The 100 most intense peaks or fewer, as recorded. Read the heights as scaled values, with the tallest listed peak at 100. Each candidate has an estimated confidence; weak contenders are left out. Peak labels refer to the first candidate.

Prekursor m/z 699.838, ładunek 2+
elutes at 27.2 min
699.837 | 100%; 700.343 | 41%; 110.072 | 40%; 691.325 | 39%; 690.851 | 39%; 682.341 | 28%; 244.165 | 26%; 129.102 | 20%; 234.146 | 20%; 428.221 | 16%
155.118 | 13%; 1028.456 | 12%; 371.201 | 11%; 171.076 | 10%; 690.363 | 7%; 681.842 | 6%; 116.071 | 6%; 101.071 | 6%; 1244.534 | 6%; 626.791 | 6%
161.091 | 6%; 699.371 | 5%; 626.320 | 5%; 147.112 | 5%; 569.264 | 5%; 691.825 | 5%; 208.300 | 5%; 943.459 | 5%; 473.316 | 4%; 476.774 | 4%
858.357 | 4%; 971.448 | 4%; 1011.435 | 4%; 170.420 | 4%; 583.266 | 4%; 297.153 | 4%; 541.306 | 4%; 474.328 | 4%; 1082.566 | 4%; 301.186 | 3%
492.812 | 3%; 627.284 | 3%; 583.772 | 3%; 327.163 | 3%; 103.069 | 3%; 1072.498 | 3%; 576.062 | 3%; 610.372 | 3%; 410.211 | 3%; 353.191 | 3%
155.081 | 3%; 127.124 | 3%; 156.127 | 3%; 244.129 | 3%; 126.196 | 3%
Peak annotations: 147.112 -> y1 +K; 234.146 -> y2 +S; 371.201 -> y3 +H; 428.221 -> y4 +G; 541.306 -> y5 +L; 943.459 -> y8 +C(cam)EL; 1072.498 -> y9 +E; 1244.534 -> y11 +GD; 155.118 -> b1 +(+26)-K; 327.163 -> b3 +GD; 858.357 -> b7; 971.448 -> b8 +L; 1028.456 -> b9 +G; 583.266 -> b10^2 +H; 626.791 -> b11^2 +S; 129.102 -> y1-H2O; 353.191 -> y3-H2O; 410.211 -> y4-H2O; 1011.435 -> b9-NH3; 127.124 -> a1; 691.325 -> precursor-NH3^2; 699.837 -> precursor^2; 110.072 -> immonium H; 583.772 -> b10^2 13C; 691.825 -> precursor-NH3^2 13C; 700.343 -> precursor^2 13C
Match: (+26)-KGDEC(cam)ELLGHSK (confidence 0.90)
Modifications: an acetaldehyde adduct on the N-terminus and carbamidomethylation on C5 | Explained intensity: 64% | Bond coverage: 8 of 11 | Protein match: Elongation factor Tu, mitochondrial (TUFM, P49411) | Residues: 289-300 | Organism: Homo sapiens | Order not fixed by the main ion series: G2-D3, C5-L7

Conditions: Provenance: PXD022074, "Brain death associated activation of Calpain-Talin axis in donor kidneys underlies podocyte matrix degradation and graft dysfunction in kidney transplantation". Sample from Homo sapiens. Sample details: run type: fraction series; material: kidney cortex biopsy, pooled; fraction: gel slice 14. Digestion of the proteins employed trypsin. Data acquired on Q Exactive HF.